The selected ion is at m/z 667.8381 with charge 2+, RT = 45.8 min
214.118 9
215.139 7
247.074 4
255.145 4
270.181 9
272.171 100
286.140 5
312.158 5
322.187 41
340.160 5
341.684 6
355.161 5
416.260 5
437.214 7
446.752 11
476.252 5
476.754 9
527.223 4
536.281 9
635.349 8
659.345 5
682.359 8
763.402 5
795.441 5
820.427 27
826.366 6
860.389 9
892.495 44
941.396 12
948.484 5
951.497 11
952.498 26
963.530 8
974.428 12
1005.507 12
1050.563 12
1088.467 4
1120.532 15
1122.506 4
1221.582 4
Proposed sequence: LTDGQGQVVDFR
Assignment confidence: 99%
Alternative assignments: n/a
Modified residues: none
Calculated monoisotopic mass: 1333.6626 Da
Bond coverage: 10 of 11
Peak labels:
ion	m/z
b2	215.14
b3-H2O	312.16
y2	322.19
y3	437.21
y4	536.28
y5	635.35
y6	763.40
y7	820.43
y8	948.48
y9	1005.51
y10	1120.53
y11	1221.58

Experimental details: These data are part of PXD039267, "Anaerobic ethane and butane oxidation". Recorded for this sample: organism: enrichment culture dominated by Candidatus Alkanivorans nitratireducens; material: enrichment culture cells; treatment: butane and nitrate; time: Phase 2 (nitrite reduction after nitrate depletion); setting: anaerobic bioreactor. Protein digestion was performed with trypsin. MS/MS on Q Exactive, fragmentation by HCD.